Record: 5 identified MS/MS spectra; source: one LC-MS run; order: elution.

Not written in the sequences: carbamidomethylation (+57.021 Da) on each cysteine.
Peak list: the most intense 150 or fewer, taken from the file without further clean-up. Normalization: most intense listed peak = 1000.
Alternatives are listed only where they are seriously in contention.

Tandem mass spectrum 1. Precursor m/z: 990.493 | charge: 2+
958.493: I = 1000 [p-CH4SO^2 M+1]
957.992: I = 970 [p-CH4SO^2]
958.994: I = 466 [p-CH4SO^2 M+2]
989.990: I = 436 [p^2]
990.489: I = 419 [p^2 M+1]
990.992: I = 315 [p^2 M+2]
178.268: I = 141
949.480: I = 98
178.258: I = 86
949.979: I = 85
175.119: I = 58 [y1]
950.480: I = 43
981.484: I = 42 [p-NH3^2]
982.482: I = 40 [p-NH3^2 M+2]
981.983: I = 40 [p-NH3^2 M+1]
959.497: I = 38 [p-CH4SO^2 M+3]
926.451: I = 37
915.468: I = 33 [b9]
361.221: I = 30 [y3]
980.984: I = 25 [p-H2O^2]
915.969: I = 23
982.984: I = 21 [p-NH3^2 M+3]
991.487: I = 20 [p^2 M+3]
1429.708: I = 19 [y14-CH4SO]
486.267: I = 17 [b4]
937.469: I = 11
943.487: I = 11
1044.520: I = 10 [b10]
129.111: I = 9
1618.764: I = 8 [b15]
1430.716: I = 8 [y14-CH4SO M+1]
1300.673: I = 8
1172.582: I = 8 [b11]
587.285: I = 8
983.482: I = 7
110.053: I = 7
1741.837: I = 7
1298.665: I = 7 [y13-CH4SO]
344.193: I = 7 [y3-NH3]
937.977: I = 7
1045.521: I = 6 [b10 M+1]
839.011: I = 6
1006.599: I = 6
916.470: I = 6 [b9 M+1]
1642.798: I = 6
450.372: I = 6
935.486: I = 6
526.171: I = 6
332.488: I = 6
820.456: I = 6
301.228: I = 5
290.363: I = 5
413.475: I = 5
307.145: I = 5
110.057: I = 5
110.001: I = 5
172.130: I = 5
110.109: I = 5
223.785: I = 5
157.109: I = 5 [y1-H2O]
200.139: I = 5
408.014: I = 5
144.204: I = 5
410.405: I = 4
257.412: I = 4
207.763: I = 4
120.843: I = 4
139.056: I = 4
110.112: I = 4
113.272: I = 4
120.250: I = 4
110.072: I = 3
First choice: RISEMGGLAEQM[Oxidation]VAESVR picked at isotope +1
Conf.: probable
Alternative assignments: none close
Bonds covered: 6 of 17

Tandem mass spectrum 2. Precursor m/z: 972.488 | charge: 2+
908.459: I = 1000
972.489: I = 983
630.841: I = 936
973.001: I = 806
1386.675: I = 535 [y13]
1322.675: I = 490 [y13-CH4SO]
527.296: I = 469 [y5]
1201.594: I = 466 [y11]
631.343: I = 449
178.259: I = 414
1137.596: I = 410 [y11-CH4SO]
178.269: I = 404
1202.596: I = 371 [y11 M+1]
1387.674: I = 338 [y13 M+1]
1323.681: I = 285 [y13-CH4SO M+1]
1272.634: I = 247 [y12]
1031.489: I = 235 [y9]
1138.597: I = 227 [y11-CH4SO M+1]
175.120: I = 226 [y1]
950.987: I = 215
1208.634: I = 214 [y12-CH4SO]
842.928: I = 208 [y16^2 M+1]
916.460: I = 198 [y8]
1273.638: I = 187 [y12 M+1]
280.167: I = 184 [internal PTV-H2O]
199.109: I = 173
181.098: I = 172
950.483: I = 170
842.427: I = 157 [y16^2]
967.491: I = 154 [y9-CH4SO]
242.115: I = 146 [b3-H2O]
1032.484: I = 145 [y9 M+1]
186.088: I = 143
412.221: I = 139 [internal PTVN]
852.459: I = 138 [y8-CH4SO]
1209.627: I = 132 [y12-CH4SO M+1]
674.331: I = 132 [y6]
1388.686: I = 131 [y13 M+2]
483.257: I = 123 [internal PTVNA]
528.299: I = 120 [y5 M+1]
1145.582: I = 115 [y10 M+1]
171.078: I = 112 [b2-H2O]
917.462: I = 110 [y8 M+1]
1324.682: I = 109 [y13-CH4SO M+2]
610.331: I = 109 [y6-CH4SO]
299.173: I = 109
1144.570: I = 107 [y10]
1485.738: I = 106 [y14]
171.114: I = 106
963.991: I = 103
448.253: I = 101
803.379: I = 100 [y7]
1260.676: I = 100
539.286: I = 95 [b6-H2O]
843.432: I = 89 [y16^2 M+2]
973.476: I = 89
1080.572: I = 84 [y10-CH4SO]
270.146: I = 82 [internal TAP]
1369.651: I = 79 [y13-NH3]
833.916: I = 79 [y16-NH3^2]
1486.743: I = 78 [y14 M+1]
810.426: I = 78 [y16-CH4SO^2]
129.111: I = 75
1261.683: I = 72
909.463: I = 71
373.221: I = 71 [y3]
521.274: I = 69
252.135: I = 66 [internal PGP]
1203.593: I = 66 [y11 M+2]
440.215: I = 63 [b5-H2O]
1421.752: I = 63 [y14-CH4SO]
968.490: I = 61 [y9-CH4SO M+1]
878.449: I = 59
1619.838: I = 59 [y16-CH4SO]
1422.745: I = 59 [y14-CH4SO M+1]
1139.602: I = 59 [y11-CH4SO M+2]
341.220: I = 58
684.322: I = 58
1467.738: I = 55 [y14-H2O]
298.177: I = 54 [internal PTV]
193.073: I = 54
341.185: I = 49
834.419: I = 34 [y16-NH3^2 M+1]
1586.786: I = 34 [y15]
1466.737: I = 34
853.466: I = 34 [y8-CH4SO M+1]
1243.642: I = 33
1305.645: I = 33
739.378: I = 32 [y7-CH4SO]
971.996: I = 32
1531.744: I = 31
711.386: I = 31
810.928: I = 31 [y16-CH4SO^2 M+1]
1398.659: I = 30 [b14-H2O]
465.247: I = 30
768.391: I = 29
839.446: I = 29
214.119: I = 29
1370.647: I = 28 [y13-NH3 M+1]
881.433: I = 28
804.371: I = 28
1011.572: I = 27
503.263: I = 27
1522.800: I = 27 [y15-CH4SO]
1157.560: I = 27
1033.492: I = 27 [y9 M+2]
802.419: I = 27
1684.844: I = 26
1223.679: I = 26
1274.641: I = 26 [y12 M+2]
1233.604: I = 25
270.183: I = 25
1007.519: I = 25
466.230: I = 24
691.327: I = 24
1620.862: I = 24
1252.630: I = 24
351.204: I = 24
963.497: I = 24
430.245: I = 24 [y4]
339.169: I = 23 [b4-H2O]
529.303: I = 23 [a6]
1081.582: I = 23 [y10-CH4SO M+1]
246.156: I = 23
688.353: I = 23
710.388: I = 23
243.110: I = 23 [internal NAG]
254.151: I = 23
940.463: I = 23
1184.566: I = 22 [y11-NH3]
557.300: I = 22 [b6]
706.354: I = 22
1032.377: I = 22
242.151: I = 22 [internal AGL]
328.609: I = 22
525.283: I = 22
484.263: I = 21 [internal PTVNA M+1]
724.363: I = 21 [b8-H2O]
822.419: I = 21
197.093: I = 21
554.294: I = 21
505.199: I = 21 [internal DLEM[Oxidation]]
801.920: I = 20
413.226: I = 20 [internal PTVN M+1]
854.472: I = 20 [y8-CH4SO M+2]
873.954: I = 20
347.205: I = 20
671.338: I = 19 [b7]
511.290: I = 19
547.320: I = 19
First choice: STAPTVNAGLDLEM[Oxidation]PGPTR picked at isotope +1
Conf.: secure
Alternative assignments: none close
Bonds covered: 15 of 18

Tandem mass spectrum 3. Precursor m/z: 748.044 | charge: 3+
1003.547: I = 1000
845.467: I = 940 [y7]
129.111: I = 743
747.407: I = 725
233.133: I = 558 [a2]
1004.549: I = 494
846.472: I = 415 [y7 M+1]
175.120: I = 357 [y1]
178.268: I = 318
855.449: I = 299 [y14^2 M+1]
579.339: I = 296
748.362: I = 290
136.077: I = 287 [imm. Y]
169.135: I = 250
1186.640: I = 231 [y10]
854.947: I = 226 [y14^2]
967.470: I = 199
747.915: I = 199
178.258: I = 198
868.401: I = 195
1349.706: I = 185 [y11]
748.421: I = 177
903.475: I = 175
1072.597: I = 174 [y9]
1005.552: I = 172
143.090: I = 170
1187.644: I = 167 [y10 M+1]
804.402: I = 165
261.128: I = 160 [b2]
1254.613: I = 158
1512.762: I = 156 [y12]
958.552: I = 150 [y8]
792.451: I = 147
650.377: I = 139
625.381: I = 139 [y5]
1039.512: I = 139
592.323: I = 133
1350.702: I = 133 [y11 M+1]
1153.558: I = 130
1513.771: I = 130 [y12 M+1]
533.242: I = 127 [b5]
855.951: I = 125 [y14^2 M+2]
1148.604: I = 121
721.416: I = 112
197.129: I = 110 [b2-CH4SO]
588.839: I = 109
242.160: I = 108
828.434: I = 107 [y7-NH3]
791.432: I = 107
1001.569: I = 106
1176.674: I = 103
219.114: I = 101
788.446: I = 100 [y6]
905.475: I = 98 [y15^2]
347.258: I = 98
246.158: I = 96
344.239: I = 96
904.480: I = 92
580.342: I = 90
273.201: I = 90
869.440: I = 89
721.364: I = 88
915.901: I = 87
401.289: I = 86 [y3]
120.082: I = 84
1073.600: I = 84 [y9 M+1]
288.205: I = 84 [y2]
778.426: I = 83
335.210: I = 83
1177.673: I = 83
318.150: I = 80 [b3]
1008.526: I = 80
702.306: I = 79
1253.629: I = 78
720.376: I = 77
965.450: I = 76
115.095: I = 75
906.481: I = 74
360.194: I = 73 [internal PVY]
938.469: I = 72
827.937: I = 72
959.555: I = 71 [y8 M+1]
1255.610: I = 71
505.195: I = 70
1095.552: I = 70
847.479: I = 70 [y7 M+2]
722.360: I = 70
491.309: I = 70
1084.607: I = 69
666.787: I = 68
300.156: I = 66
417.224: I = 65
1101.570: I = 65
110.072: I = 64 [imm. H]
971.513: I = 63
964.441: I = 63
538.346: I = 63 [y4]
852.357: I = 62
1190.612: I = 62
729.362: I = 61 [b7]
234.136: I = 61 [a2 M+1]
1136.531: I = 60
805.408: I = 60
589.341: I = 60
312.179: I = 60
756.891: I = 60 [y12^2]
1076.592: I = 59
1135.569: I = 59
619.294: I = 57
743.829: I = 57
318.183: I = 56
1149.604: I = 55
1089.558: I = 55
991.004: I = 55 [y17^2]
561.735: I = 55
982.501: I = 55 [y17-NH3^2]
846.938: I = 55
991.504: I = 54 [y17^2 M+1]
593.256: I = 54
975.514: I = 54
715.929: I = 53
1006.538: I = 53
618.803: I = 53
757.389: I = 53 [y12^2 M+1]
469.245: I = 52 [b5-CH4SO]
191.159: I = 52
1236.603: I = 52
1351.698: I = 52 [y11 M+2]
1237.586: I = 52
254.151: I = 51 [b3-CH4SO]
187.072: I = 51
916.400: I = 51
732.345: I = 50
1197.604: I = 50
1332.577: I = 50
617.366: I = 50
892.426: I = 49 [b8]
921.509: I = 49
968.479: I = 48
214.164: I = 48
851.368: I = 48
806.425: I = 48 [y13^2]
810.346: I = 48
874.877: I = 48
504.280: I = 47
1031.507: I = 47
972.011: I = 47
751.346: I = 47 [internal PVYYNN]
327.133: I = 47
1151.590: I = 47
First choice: M[Oxidation]IGNTPVYYNNIGYSHLLR picked at isotope +1
Conf.: secure
Alternative assignments: none close
Bonds covered: 17 of 18

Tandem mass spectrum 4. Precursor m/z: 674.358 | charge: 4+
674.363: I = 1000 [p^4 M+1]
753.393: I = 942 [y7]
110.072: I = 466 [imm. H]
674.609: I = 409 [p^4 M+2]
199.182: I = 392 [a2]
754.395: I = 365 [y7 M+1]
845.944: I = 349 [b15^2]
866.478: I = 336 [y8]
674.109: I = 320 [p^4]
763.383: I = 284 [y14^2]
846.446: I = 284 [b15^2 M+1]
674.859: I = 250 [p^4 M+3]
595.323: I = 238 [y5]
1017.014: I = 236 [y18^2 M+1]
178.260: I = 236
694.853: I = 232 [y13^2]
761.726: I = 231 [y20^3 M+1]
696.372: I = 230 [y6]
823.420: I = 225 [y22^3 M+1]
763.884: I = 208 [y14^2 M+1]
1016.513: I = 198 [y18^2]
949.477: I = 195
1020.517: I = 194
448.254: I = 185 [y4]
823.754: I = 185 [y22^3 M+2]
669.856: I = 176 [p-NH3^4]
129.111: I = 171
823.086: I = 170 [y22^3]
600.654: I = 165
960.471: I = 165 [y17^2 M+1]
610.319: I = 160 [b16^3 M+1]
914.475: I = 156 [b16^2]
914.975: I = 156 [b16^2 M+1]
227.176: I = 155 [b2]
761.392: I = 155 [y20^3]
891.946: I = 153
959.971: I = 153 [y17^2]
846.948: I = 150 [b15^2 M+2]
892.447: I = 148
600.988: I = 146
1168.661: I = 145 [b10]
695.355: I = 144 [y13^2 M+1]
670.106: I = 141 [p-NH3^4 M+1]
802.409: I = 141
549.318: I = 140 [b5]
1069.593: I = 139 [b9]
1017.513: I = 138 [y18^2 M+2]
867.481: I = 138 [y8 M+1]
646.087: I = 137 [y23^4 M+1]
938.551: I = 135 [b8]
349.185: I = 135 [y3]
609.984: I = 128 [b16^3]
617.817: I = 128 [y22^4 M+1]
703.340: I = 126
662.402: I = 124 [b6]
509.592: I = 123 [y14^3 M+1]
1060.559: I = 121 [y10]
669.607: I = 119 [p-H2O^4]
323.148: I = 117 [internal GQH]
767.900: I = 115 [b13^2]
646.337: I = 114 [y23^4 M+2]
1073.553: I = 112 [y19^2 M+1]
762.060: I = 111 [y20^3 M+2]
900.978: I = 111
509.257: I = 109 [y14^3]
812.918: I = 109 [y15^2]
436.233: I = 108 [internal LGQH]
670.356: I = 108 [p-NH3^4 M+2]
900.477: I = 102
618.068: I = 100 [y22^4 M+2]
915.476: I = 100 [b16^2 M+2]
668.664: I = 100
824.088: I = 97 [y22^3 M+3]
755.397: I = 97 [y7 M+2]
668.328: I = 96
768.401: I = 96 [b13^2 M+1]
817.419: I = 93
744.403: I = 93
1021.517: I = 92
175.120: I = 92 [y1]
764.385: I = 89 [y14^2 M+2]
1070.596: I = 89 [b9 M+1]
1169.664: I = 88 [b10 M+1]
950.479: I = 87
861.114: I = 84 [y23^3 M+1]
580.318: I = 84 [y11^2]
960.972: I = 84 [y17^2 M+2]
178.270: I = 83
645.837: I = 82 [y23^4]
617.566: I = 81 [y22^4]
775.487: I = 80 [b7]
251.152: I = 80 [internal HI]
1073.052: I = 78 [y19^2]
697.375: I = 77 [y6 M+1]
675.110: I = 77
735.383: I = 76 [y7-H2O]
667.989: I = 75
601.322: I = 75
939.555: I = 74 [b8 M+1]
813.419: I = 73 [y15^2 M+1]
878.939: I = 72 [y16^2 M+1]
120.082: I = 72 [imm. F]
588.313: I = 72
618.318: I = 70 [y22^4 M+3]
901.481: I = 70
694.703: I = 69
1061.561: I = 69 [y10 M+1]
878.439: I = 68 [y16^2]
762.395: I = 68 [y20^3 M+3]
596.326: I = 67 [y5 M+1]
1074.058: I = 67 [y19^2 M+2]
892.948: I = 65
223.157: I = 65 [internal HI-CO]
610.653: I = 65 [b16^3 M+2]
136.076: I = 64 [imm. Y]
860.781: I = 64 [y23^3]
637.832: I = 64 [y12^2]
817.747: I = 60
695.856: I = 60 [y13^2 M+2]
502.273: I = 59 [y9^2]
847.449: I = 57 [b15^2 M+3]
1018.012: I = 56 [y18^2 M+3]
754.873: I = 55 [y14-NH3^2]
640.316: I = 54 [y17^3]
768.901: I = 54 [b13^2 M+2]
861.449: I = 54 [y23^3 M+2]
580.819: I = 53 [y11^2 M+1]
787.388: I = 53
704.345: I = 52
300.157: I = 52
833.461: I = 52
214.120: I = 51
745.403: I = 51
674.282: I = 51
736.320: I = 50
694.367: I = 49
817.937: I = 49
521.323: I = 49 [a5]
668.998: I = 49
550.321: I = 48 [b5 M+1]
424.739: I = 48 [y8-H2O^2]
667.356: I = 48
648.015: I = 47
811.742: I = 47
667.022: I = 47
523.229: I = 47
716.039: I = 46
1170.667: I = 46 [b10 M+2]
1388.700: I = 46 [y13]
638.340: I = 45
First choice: LLGQHIIYMVHNDVGHLGTFVSSR picked at isotope +1
Conf.: secure
Alternative assignments: none close
Bonds covered: 21 of 23

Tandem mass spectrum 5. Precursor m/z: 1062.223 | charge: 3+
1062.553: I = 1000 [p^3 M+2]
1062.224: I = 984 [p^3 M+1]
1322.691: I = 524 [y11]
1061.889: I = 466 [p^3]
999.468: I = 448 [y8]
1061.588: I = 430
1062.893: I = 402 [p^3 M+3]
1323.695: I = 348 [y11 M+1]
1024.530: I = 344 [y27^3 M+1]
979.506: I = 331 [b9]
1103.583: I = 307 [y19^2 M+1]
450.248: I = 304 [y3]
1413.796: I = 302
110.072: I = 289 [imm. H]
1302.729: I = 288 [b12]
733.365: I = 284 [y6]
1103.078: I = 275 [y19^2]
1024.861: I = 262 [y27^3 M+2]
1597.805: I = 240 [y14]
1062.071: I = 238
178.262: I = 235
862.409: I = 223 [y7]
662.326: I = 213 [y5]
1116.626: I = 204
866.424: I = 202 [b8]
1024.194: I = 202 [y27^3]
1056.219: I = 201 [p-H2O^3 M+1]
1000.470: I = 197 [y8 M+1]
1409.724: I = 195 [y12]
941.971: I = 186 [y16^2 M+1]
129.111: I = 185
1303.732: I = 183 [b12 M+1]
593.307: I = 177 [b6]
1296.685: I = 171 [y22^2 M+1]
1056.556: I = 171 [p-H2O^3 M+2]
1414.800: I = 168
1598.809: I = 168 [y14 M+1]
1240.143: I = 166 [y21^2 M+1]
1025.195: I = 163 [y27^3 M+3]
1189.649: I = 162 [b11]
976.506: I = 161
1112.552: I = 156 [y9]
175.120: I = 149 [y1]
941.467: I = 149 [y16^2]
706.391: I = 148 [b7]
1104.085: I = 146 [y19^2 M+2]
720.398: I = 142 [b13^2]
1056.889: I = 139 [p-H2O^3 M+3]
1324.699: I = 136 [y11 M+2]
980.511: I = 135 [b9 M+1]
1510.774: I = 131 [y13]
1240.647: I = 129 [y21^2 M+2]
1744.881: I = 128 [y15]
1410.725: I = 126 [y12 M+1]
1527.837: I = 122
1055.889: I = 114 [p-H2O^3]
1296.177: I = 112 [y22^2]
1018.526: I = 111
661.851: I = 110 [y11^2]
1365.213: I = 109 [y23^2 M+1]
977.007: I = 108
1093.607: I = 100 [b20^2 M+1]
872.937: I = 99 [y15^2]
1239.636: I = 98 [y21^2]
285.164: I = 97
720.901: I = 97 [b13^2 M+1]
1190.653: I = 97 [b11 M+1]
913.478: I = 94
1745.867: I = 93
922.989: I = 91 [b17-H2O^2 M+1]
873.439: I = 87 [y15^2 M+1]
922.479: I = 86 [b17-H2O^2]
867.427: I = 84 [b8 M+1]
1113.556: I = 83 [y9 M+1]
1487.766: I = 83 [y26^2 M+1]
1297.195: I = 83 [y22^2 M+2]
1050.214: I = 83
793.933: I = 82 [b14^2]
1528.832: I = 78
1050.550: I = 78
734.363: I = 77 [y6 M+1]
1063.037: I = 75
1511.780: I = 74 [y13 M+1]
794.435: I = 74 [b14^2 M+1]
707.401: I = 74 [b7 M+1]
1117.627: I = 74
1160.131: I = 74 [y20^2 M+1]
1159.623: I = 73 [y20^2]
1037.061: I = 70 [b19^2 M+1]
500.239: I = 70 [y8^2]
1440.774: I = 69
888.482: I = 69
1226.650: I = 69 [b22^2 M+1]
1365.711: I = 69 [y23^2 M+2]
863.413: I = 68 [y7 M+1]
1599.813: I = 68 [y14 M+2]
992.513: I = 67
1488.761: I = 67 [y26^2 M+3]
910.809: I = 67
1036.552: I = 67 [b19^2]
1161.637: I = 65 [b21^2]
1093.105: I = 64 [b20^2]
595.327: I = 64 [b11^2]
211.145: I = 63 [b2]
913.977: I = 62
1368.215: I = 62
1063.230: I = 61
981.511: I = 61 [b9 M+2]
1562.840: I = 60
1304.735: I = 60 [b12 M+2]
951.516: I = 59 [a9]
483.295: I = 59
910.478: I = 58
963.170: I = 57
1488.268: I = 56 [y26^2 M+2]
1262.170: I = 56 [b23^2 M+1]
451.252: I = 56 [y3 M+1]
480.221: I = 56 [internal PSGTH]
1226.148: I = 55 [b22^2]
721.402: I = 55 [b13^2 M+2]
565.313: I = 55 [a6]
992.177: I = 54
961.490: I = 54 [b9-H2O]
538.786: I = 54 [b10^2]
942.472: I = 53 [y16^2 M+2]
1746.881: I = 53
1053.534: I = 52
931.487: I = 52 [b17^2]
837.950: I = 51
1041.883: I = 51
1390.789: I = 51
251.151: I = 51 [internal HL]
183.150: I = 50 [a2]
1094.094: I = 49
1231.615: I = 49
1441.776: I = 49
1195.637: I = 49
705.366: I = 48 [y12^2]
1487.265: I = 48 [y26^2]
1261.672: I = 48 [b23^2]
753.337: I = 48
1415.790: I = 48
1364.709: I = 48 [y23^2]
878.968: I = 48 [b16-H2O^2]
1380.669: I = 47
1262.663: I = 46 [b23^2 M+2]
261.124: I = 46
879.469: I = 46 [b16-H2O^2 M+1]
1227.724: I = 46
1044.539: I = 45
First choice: IPSGTHLCIPLLHFSTSPLLHEAPDQFR picked at isotope +1
Conf.: secure
Alternative assignments: none close
Bonds covered: 22 of 27

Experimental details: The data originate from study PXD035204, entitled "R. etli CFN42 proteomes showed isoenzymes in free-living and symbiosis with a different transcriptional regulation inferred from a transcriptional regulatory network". The analysed material came from Rhizobium etli CFN 42. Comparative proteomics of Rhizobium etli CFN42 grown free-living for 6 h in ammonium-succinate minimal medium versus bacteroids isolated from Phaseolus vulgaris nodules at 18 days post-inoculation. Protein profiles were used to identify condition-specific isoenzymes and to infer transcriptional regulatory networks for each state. Recorded for this sample: strain: CFN42; material: bacteroids from root nodules; setting: symbiosis with Phaseolus vulgaris; time: 18 days post-inoculation. The protein sample was treated with trypsin for digestion. Instrument and fragmentation method: LTQ, HCD.